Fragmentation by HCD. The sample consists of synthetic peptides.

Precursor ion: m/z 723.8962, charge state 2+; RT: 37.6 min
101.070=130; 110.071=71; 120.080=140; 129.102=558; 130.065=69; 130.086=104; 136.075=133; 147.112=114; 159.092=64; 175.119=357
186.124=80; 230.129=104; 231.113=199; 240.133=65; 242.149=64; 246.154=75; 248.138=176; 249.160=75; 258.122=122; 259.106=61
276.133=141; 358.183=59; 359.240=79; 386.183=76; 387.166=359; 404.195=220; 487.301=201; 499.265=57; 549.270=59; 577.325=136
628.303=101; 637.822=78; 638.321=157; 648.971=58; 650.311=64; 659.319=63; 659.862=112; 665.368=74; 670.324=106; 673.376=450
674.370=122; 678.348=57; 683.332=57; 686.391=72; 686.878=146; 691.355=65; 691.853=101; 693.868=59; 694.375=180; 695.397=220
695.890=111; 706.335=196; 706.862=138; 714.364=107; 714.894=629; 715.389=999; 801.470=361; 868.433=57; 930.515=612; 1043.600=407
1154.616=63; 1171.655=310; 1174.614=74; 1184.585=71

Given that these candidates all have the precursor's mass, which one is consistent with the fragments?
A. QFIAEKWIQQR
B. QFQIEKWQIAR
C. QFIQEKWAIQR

Candidate B: QFQIEKWQIAR. Totals of matched b and y ions: 4 for A, 12 for B and 8 for C.

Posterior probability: 99%
Interpreted peaks:
a1+ 101.070
imm. F 120.080
imm. W 159.092
y1+ 175.119
int QI 242.149
y2+ 246.154
a2+ 248.138
b2-H2O+ 258.122
b2-NH3+ 259.106
b2+ 276.133
y3+ 359.240
b3-H2O+ 386.183
b3-NH3+ 387.166
b3+ 404.195
y4+ 487.301
b4-H2O+ 499.265
y9-H2O++ 577.325
b5-H2O+ 628.303
y10++ 659.862
y5+ 673.376
prec-H2O++ 714.894
prec-NH3++ 715.389
y6+ 801.470
y7+ 930.515
y8+ 1043.600
y9-NH3+ 1154.616
y9+ 1171.655